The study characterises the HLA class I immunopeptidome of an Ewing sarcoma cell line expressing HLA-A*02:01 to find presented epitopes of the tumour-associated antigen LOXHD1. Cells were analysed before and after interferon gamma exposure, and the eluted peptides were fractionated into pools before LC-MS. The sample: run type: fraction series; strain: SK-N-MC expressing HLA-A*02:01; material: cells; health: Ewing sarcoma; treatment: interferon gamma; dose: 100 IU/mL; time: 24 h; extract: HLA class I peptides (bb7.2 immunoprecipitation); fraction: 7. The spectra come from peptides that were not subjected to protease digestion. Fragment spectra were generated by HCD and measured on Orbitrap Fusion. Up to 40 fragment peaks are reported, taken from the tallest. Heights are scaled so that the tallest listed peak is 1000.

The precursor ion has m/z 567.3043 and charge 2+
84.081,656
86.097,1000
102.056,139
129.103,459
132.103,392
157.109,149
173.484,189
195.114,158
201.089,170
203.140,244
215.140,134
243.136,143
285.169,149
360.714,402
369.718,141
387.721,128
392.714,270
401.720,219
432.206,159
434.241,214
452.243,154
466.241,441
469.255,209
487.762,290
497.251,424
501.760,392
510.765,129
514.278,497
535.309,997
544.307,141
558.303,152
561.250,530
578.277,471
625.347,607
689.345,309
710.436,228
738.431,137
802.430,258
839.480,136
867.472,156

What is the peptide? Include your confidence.
RQM[Oxidation]EKLEAL [near certain, 99%]

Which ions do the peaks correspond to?
Imm-K-17 at 84.081; Imm-L/I at 86.097; Imm-E at 102.056; y1 at 132.103; y2 at 203.140; b2 at 285.169; b6-18^2 at 392.714; b6^2 at 401.720; b3 at 432.206; b7^2 at 466.241; b4-64 at 497.251; b8^2 at 501.760; parent-64^2 at 535.309; parent-18^2 at 558.303; b4 at 561.250; b5-64 at 625.347; b5 at 689.345; b6-64 at 738.431; b6 at 802.430; b7-64 at 867.472

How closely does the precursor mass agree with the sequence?
Error in ppm: +2.6 (calculated m/z 567.3028).

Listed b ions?
b2, b3, b4, b5, b6, b7 and b8.